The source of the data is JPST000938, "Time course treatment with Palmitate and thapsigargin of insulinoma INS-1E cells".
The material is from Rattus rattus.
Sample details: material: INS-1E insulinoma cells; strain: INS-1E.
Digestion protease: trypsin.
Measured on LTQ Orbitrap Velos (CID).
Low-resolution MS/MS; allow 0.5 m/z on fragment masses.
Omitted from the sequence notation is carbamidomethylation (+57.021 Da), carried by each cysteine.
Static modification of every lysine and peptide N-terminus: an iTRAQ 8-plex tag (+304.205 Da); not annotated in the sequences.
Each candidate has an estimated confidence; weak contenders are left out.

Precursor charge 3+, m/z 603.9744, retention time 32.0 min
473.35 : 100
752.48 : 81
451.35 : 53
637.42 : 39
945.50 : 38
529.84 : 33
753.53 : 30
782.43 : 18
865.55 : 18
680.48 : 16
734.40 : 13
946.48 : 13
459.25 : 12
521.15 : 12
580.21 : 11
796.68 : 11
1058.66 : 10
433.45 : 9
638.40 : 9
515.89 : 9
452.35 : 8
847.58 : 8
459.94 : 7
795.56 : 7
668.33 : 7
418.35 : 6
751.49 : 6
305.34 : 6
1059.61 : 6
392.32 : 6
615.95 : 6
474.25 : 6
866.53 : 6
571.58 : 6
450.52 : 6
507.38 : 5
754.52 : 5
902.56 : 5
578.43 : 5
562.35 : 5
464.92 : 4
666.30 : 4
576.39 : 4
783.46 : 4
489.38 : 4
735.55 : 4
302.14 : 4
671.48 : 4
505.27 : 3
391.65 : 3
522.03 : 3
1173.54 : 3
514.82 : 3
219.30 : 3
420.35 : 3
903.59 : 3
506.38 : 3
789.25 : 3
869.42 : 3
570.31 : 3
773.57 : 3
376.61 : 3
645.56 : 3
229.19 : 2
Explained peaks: 451.35 y1, 580.21 y2, 637.42 y3, 752.48 y4, 865.55 y5, 433.45 y5 2+, 514.82 y6 2+, 645.56 y8 2+, 392.32 b1, 668.33 b3, 782.43 b4, 945.50 b5, 473.35 b5 2+, 1058.66 b6, 529.84 b6 2+, 1173.54 b7, 615.95 b8 2+, 680.48 b9 2+, 562.35 y2-H2O, 734.40 y4-H2O, 452.35 y1 M+1, 638.40 y3 M+1, 735.55 y4-H2O M+1, 753.53 y4 M+1, 783.46 b4 M+1, 866.53 y5 M+1, 946.48 b5 M+1, 1059.61 b6 M+1
Candidates, best first: {"SEM[Oxidation]NYIDGEK": 0.99}
PTMs: oxidation on M3; Formula: C63[13C]14H124N18[15N]2O27S; Mass error: -3.4 ppm; Share of listed intensity explained: 75%; Bonds covered: 9 of 9; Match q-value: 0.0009